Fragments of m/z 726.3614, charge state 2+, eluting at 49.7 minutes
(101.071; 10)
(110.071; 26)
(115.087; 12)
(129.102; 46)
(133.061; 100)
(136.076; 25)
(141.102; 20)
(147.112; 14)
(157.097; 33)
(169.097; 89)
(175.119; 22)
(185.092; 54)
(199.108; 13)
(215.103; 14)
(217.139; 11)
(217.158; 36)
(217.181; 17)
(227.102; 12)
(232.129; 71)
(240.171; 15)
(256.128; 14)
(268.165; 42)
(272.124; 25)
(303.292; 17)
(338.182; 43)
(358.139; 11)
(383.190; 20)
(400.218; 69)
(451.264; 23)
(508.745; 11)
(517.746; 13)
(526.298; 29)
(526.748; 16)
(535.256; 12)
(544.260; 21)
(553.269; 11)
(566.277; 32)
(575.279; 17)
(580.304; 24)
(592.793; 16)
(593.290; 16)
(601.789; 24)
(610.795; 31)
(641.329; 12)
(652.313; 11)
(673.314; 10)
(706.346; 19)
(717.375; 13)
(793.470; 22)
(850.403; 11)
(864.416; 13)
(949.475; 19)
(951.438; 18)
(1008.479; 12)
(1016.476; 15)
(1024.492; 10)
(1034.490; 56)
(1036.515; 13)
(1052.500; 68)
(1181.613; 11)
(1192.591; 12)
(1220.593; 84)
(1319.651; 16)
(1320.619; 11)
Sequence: SPSPTVHASSTPAVN
Reliability: 99%
Alternatives: n/a
PTMs: none; Calculated mass: 1450.7052 Da; Precursor mass error: +2.1 ppm; Matched intensity: 64%; Bonds covered: 9 of 14; Source protein: Auxilin (DNAJC6, O75061); Protein positions: 616-630; Residues whose order the peaks leave open: S1-P2, P4-H7, A8-S9
Interpreted peaks: 133.06 is y1 | 232.13 is y2 | 400.22 is y4 | 185.09 is b2 | 272.12 is b3 | 706.35 is b7 | 864.42 is b9 | 951.44 is b10 | 1052.50 is b11 | 526.75 is b11^2 | 575.28 is b12^2 | 1220.59 is b13 | 610.80 is b13^2 | 1319.65 is b14 | 215.10 is y2-17 | 383.19 is y4-17 | 1034.49 is b11-18 | 517.75 is b11-18^2 | 566.28 is b12-18^2 | 601.79 is b13-18^2 | 157.10 is a2 | 1192.59 is a13 | 141.10 is internal PA-28 | 169.10 is internal PA | 199.11 is internal PT | 268.17 is internal PAV | 338.18 is internal TVH | 110.07 is immonium H

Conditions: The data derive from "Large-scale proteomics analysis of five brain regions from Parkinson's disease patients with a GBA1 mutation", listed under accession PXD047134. The biological source of the sample is Homo sapiens. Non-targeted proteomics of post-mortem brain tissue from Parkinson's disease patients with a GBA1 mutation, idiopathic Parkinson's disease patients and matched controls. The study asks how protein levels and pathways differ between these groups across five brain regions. Sample conditions: material: brain tissue; clinical group: idiopathic Parkinson's disease. Proteolytic enzyme: trypsin. The instrument in this experiment was Q Exactive HF; ions were fragmented by HCD.